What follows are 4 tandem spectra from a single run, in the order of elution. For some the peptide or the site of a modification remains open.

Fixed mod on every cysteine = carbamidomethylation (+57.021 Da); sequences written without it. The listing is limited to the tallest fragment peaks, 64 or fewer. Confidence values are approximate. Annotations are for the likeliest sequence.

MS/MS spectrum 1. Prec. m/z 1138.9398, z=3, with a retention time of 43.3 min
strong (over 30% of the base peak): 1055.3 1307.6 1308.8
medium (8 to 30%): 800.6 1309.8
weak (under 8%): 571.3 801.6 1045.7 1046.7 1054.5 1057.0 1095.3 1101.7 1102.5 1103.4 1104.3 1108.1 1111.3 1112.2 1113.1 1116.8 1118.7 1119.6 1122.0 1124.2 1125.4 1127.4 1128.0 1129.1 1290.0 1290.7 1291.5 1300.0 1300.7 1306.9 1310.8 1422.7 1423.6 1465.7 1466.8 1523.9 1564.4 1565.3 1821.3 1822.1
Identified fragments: {"y7+ or b7+": 800.6, "y19-H2O++": 1045.7, "y19++": 1054.5, "b12-NH3+": 1290.7, "b12-NH3+ M+1": 1291.5, "b12+": 1307.6, "y26++": 1423.6, "y14+": 1465.7, "y14+ M+1": 1466.8, "b29++": 1564.4}
Suggested sequence: NVREATESFASDPILYRPVAVALDTKGPEIR (0.60)
Measured neutral mass: 3413.798 Da

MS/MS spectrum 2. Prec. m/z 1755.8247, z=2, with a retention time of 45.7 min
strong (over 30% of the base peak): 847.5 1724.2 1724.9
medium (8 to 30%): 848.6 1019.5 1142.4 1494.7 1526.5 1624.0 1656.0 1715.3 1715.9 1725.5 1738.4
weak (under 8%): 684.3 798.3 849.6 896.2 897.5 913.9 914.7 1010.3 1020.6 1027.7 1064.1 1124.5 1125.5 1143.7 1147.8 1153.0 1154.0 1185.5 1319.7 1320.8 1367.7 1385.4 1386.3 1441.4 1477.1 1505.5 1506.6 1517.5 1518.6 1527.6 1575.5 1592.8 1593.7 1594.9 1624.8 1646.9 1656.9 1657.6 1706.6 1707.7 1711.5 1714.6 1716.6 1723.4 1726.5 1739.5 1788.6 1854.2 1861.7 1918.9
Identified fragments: {"y6+": 684.3, "b9-NH3+": 798.3, "y7+": 847.5, "y7+ M+1": 848.6, "b10-NH3+": 897.5, "y9+": 1019.5, "y9+ M+1": 1020.6, "b12-H2O+": 1124.5, "b12+": 1142.4, "y12+": 1319.7, "y12+ M+1": 1320.8, "y29++": 1526.5, "y15+": 1592.8, "y32++": 1656.0, "b19+": 1918.9}
Suggested sequence: AEGSDVANAVLDGADCIM(ox)LSGETAKGDYPLEAVR (0.90)
Formula: C146H236N40O56S2 | Precursor mass error: +1.7 ppm | Bond coverage: 8 of 33 | Measured neutral mass: 3509.635 Da | Residues the ladder does not order: A1-E2, G3-D5, V6-D12, G13-L19, S20-E22, T23-K25, G26-D27, P29-R34

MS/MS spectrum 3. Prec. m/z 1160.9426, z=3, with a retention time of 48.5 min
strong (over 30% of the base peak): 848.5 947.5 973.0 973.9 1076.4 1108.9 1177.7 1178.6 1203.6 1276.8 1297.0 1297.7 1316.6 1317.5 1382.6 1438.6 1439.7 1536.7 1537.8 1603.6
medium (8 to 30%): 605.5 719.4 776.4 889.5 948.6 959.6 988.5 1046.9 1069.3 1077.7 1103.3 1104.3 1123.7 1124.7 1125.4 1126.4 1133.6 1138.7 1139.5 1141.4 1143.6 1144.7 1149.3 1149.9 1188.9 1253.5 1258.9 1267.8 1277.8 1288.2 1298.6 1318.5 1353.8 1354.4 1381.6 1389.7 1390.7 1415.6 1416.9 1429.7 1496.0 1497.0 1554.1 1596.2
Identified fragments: {"y8+": 719.4, "b7+": 776.4, "y9+": 848.5, "b8+": 889.5, "y10+": 947.5, "y10+ M+1": 948.6, "b18++": 973.0, "b19++": 1046.9, "y11+": 1076.4, "b20++": 1103.3, "b21-H2O++": 1143.6, "y12+": 1177.7, "y12+ M+1": 1178.6, "b22++": 1203.6, "y24++": 1253.5, "b23++": 1267.8, "y13+": 1276.8, "y13+ M+1": 1277.8, "y25++": 1297.0, "b12+": 1316.6, "b24++": 1317.5, "b25++": 1381.6, "y14+": 1389.7, "y14+ M+1": 1390.7, "y28++ or b26++": 1438.6, "y29++ or b28++": 1496.0, "y15+": 1536.7, "y15+ M+1": 1537.8, "b30++": 1596.2}
Suggested sequence: IYVDDGLISLQVKEKGADFLVTEVENGGSLGSK (0.90)
Formula: C154H250N38O53 | Precursor mass error: +0.7 ppm | Bond coverage: 13 of 32 | Measured neutral mass: 3479.806 Da | Residues the ladder does not order: I1-L7, L10-V12, K13-D18, N26-L30, G31-K33

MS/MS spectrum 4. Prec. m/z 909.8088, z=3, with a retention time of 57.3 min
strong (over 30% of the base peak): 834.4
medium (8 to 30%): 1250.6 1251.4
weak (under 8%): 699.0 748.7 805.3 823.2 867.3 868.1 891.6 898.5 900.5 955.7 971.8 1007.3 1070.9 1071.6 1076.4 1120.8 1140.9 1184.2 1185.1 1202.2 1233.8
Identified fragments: {"y22+++": 834.4, "y23+++": 867.3, "y20++": 1120.8, "y22++": 1250.6}
Suggested sequence: GAVPYVQAFDSLLANPVAEYLKM(ox)SK (0.90)
Formula: C125H195N29O37S | Precursor mass error: +2.1 ppm | Bond coverage: 3 of 24 | Measured neutral mass: 2726.405 Da | Residues the ladder does not order: G1-A2, P4-Y5, V6-K25

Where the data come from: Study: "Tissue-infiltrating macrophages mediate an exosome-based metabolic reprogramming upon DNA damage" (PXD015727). Sample organism: Mus musculus. Recorded for this sample: run type: fraction series; material: bone marrow-derived macrophage conditioned medium; medium: serum-free medium; time: 24 hours culture; extract: SDS-PAGE gel slices, in-gel trypsin digest. The digesting enzyme was trypsin. Instrument: LTQ Orbitrap. Fragment tolerance: 0.5 m/z.